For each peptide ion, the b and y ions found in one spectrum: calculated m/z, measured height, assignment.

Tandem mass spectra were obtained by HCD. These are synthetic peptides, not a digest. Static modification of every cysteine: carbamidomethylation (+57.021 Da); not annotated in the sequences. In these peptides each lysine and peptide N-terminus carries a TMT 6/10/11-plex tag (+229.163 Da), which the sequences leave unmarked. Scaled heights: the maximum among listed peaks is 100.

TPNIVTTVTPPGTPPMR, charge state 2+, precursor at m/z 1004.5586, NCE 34
331.218   100 <b_1+> | 852.440   52 <y_8+> | 1677.899   39 <y_16+> |
1254.651   35 <y_12+> | 1353.719   29 <y_13+> | 754.466   24 <b_5+> |
953.487   23 <y_9+> | 1156.677   23 <b_9+> | 500.265   22 <y_4+> |
655.398   21 <b_4+> | 542.314   15 <b_3+> | 1055.630   14 <b_8+> |
1153.603   13 <y_11+> | 855.514   10 <b_6+> | 175.119   9 <y_1+> |
1052.556   8 <y_10+> | 956.561   7 <b_7+> | 755.387   6 <y_7+> |
1466.804   6 <y_14+> | 1508.852   4 <b_13+> | 1580.846   4 <y_15+> |
601.313   2 <y_5+>

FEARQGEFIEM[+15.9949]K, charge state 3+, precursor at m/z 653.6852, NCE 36
654.351   100 <b_9++> | 524.275   34 <b_7++> | 506.281   31 <b_2+> |
376.276   29 <y_1+> | 718.872   28 <b_10++> | 597.809   18 <b_8++> |
367.213   17 <b_4++> | 377.239   10 <b_1+> | 577.318   10 <b_3+> |
652.354   10 <y_3+> | 1582.810   9 <y_11+> | 523.311   8 <y_2+> |
727.387   7 <y_10++> | 791.908   7 <y_11++> | 1047.542   7 <b_7+> |
792.390   6 <b_11++> | 1194.610   6 <b_8+> | 1436.737   6 <b_10+> |
733.419   5 <b_4+> | 431.243   4 <b_5++> | 765.438   4 <y_4+> |
912.506   3 <y_5+> | 1307.695   3 <b_9+> | 459.753   2 <b_6++>

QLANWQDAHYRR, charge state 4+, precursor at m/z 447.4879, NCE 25
623.297   100 <y_9++> | 471.313   85 <b_2+> | 566.276   72 <y_8++> |
473.236   63 <y_7++> | 358.229   57 <b_1+> | 409.207   45 <y_6++> |
656.393   40 <b_4+> | 351.693   37 <y_5++> | 542.350   35 <b_3+> |
175.119   10 <y_1+> | 658.816   8 <y_10++> | 377.853   5 <y_8+++> |
273.140   3 <y_6+++> | 415.867   3 <y_9+++> | 702.379   3 <y_5+> |
316.175   2 <y_4++> | 494.283   2 <y_3+> | 842.472   2 <b_5+> |
247.645   1 <y_3++>

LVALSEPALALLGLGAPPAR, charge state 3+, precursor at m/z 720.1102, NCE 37
842.518   100 <b_6+> | 738.426   95 <y_8+> | 440.262   82 <y_4+> |
568.320   70 <y_6+> | 1010.608   61 <b_8+> | 851.510   32 <y_9+> |
626.444   26 <b_4+> | 511.299   22 <y_5+> | 681.404   22 <y_7+> |
1194.729   17 <b_10+> | 713.476   14 <b_5+> | 964.594   14 <y_10+> |
513.360   13 <b_3+> | 175.119   12 <y_1+> | 1035.631   12 <y_11+> |
1123.692   9 <b_9+> | 442.323   7 <b_2+> | 343.209   4 <y_3+> |
1307.814   4 <b_11+> | 343.254   3 <b_1+> | 939.571   3 <b_7+> |
1148.715   3 <y_12+> | 1316.805   2 <y_14+> | 1219.752   1 <y_13+>

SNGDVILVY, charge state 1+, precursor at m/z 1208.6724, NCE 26
1027.599   100 <b_8+> | 928.530   80 <b_7+> | 815.446   62 <b_6+> |
603.294   33 <b_4+> | 702.362   30 <b_5+> | 317.202   2 <b_1+> |
431.245   2 <b_2+> | 488.267   2 <b_3+>

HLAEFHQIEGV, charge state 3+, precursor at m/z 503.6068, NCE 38
546.793   100 <b_7++> | 827.461   74 <b_5+> | 482.764   70 <b_6++> |
367.229   57 <b_1+> | 680.393   49 <b_4+> | 118.086   40 <y_1+> |
175.108   38 <y_2+> | 480.313   21 <b_2+> | 551.350   13 <b_3+> |
964.520   13 <b_6+> | 340.700   12 <b_4++> | 414.234   10 <b_5++> |
240.660   9 <b_2++> | 603.335   9 <b_8++> | 276.179   7 <b_3++> |
184.118   4 <b_1++> | 667.856   4 <b_9++> | 696.367   3 <b_10++> |
304.150   2 <y_3+>

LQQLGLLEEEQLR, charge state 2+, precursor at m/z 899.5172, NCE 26
1086.579   100 <y_9+> | 343.254   86 <b_1+> | 712.456   82 <b_4+> |
1124.688   66 <b_8+> | 1455.780   64 <y_12+> | 599.371   60 <b_3+> |
674.347   60 <y_5+> | 471.313   58 <b_2+> | 545.304   58 <y_4+> |
995.645   58 <b_7+> | 416.262   55 <y_3+> | 1253.730   52 <b_9+> |
175.119   51 <y_1+> | 882.561   51 <b_6+> | 1382.773   47 <b_10+> |
1327.722   42 <y_11+> | 1199.663   38 <y_10+> | 916.473   37 <y_7+> |
803.389   33 <y_6+> | 769.477   25 <b_5+> | 1510.831   23 <b_11+> |
1623.916   23 <b_12+> | 1029.557   13 <y_8+> | 288.203   8 <y_2+>

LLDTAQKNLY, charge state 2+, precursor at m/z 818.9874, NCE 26
728.450   100 <b_9++> | 571.365   79 <b_3+> | 1066.609   72 <y_7+> |
672.413   43 <b_4+> | 671.908   40 <b_8++> | 1294.720   31 <y_9+> |
343.254   30 <b_1+> | 614.887   23 <b_7++> | 1181.636   22 <y_8+> |
456.338   20 <b_2+> | 766.466   12 <y_4+> | 871.509   12 <b_6+> |
894.525   12 <y_5+> | 743.450   11 <b_5+> | 965.562   11 <y_6+>

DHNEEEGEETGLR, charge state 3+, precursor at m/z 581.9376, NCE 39
298.653   100 <b_3++> | 482.256   82 <b_2+> | 363.174   80 <b_4++> |
761.379   60 <y_7+> | 446.272   38 <y_4+> | 427.696   36 <b_5++> |
241.632   34 <b_2++> | 890.421   33 <y_8+> | 575.315   32 <y_5+> |
345.197   30 <b_1+> | 175.119   22 <y_1+> | 596.299   18 <b_3+> |
1019.464   16 <y_9+> | 704.357   11 <y_6+> | 725.342   11 <b_4+> |
492.217   8 <b_6++> | 520.728   8 <b_7++> | 854.384   7 <b_5+> |
1148.507   5 <y_10+> | 983.427   4 <b_6+> | 288.203   3 <y_2+> |
585.249   2 <b_8++> | 1040.448   1 <b_7+> | 1262.550   1 <y_11+>

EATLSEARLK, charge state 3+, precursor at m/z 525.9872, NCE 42
358.753   100 <y_4++> | 376.276   66 <y_1+> | 531.298   63 <b_3+> |
489.360   62 <y_2+> | 644.382   37 <b_4+> | 430.250   29 <b_2+> |
731.414   29 <b_5+> | 359.213   28 <b_1+> | 609.374   28 <y_9++> |
860.456   25 <b_6+> | 544.301   15 <b_8++> | 573.856   8 <y_8++> |
932.573   7 <y_6+> | 931.493   6 <b_7+> | 523.332   5 <y_7++> |
600.843   5 <b_9++> | 1045.657   5 <y_7+> | 1217.741   5 <y_9+> |
323.234   4 <y_3++> | 466.790   4 <y_6++> | 716.498   4 <y_4+> |
1146.704   4 <y_8+> | 423.274   2 <y_5++> | 845.541   2 <y_5+>

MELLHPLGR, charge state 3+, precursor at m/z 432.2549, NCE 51
490.253   100 <b_2+> | 361.211   53 <b_1+> | 175.119   25 <y_1+> |
442.277   22 <y_4+> | 345.224   16 <y_3+> | 232.140   12 <y_2+> |
603.337   11 <b_3+>

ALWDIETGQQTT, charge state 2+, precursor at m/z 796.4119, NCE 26
957.524   100 <b_6+> | 1243.652   60 <b_9+> | 1058.572   48 <b_7+> |
828.482   45 <b_5+> | 715.398   38 <b_4+> | 1115.593   27 <b_8+> |
1371.711   20 <b_10+> | 221.113   10 <y_2+> | 349.172   10 <y_3+> |
414.291   8 <b_2+> | 600.371   8 <b_3+> | 635.299   8 <y_6+> |
120.066   2 <y_1+> | 301.207   2 <b_1+>

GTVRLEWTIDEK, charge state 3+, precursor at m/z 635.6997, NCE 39
505.318   100 <y_2+> | 376.276   88 <y_1+> | 620.345   78 <y_3+> |
700.890   74 <b_10++> | 487.308   43 <b_3+> | 443.271   40 <b_6++> |
834.477   35 <y_5+> | 322.208   32 <b_4++> | 733.429   32 <y_4+> |
388.239   29 <b_2+> | 1020.556   18 <y_6+> | 1400.774   17 <b_10+> |
643.377   13 <b_9++> | 1172.662   12 <b_8+> | 586.835   11 <b_8++> |
536.311   10 <b_7++> | 885.536   10 <b_6+> | 287.192   8 <b_1+> |
1149.599   7 <y_7+> | 1262.683   6 <y_8+> | 1529.816   6 <b_11+> |
1071.615   5 <b_7+> | 709.896   4 <y_9++> | 765.412   4 <b_11++> |
759.430   3 <y_10++>

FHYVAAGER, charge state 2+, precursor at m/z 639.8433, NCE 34
902.448   100 <y_8+> | 377.239   91 <b_1+> | 175.119   79 <y_1+> |
765.389   65 <y_7+> | 514.298   62 <b_2+> | 677.361   49 <b_3+> |
776.429   43 <b_4+> | 602.326   36 <y_6+> | 1104.568   36 <b_8+> |
847.466   35 <b_5+> | 424.237   32 <b_5++> | 388.718   27 <b_4++> |
451.728   22 <y_8++> | 503.257   22 <y_5+> | 918.503   18 <b_6+> |
488.266   13 <b_7++> | 459.755   12 <b_6++> | 432.220   11 <y_4+> |
552.787   10 <b_8++> | 361.183   8 <y_3+> | 975.525   7 <b_7+>